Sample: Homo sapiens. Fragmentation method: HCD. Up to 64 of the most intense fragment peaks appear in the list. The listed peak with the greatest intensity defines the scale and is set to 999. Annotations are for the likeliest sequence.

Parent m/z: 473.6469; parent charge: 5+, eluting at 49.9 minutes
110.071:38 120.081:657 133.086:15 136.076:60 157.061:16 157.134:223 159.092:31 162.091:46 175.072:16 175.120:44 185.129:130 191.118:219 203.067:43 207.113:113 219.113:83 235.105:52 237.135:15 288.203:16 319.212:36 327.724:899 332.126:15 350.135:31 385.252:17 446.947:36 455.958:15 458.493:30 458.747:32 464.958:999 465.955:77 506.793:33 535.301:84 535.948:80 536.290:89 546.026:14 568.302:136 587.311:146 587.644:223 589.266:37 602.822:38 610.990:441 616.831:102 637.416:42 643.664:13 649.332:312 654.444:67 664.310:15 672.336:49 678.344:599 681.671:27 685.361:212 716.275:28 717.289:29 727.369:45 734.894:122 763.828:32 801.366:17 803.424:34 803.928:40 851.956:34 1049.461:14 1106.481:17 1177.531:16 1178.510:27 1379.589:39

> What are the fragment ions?
immonium H = 110.071 | immonium F = 120.081 | immonium Y = 136.076 | a(2) = 157.134 | immonium W = 159.092 | int. SD-CO = 175.072 | y(1) = 175.120 | b(2) = 185.129 | int. AF-CO = 191.118 | int. SD = 203.067 | int. AF = 219.113 | int. HV = 237.135 | y(2) = 288.203 | y(5)-NH3^2+ = 319.212 | y(5)^2+ = 327.724 | int. FSD-H2O = 332.126 | int. FSD = 350.135 | y(8)^2+ = 506.793 | y(9)^2+ = 535.301 | y(13)^3+ = 535.948 | y(14)^3+ = 568.302 | y(15)^3+ = 587.311 | y(15)^3+ isotope = 587.644 | y(16)^3+ = 610.990 | y(10)^2+ = 616.831 | y(5)-NH3 = 637.416 | y(17)^3+ = 649.332 | y(5) = 654.444 | y(18)^3+ = 678.344 | y(11)^2+ = 685.361 | y(19)^3+ = 727.369 | y(12)^2+ = 734.894 | y(13)^2+ = 803.424 | y(13)^2+ isotope = 803.928 | y(14)^2+ = 851.956

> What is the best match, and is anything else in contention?
LAFSDAGPHVHYGWGDPIRLR
How sure: confident, 99%
Competing matches: none

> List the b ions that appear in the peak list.
b2.

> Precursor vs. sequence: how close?
From the calculated m/z, 473.6457, an error of +2.4 ppm follows.

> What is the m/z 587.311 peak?
The annotation at m/z 587.311 is y(15)^3+, which stands for the last 15 residues (GPHVHYGWGDPIRLR), charge 3+.

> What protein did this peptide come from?
Fibroblast growth factor 19 (FGF19, O95750), residues 25 to 45.